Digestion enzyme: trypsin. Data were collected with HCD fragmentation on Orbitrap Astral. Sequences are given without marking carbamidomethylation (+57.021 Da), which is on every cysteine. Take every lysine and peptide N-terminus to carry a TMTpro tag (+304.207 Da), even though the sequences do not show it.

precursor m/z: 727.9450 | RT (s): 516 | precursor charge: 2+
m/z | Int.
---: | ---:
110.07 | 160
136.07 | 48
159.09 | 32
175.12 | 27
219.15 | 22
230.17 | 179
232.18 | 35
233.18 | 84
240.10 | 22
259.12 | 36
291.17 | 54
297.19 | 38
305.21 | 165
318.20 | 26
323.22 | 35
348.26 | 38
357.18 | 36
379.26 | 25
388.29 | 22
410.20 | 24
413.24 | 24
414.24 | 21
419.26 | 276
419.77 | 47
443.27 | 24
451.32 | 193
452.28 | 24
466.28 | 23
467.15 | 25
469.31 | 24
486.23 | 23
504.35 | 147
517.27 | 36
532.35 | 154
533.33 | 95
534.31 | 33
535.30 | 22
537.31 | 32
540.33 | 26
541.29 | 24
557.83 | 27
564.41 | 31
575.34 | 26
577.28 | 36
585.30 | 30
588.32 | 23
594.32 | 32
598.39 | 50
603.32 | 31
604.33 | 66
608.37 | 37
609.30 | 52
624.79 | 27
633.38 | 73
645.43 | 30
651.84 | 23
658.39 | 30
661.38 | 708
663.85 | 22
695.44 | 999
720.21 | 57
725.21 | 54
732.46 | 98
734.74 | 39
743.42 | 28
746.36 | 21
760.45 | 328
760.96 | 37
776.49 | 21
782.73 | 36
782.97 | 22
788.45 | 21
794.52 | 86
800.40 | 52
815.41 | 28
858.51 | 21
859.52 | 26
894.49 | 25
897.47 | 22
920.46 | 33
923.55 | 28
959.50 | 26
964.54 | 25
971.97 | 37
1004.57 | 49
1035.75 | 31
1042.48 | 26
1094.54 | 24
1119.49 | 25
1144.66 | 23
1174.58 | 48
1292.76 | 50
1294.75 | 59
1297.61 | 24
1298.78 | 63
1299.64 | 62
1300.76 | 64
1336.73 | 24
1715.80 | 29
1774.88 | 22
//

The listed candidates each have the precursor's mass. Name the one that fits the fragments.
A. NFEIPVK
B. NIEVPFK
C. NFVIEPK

Candidate B. Counting the matched b and y ions gives 3 for A, 10 for B and 3 for C.

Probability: 0.99
Peak identities: 305.21 is intact tag, 419.26 is b1, 451.32 is y1, 504.35 is a2, 532.35 is b2, 598.39 is y2, 633.38 is a3, 661.38 is b3, 695.44 is y3, 732.46 is a4, 743.42 is b4-17, 760.45 is b4, 776.49 is y4-18, 794.52 is y4, 923.55 is y5, 1004.57 is b6